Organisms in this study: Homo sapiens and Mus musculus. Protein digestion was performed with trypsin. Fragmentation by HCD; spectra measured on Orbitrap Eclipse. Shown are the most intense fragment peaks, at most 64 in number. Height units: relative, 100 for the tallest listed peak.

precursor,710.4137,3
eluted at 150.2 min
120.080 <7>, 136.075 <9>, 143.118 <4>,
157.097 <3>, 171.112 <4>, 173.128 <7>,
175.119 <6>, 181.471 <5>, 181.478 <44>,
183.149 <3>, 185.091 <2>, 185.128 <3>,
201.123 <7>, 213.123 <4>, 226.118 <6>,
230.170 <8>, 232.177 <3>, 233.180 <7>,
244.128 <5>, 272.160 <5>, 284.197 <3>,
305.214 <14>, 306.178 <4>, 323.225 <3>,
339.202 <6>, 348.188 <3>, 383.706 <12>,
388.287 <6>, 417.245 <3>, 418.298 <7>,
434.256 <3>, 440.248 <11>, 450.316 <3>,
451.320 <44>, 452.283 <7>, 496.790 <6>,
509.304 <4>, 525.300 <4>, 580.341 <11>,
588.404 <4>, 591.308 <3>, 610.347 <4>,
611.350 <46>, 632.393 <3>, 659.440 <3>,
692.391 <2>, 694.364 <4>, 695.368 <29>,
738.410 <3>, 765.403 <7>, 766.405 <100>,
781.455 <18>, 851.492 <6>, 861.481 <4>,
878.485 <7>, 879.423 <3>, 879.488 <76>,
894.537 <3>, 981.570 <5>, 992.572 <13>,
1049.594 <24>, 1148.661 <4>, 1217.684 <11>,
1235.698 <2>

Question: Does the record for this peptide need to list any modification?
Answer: Yes. What should be reported: a TMTpro tag on the N-terminus, deamidation on N4, carbamidomethylation on C14 and a TMTpro tag on K15.

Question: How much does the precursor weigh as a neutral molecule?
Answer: 2128.219 Da, the result of (m/z minus 1.00728) times 3.

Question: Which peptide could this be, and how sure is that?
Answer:
* (tmtpro)-FGAN(deam)AILGVSLAVC(cam)K(tmtpro) - 0.99

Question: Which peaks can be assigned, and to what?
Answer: 766.405: b5, 879.488: b6, 611.350: y2, 451.320: y1, 695.368: b4, 1049.594: b8, 781.455: y4, 305.214: intact tag, 992.572: b7, 580.341: b3, 1217.684: b10-H2O, 452.283: b1, 120.080: immonium F, 201.123: int(SL), 173.128: int(SL-CO), 226.118: int(GVS-H2O), 851.492: a6, 244.128: int(GVS), 981.570: y6, 272.160: int(SLA), 861.481: b6-H2O, 1148.661: b9, 306.178: y2^2+, 509.304: b2, 171.112: int(LG), 143.118: int(LG-CO), 738.410: a5, 185.128: int(AI), 894.537: y5, 284.197: int(ILG), 157.097: int(GV), 1235.698: b10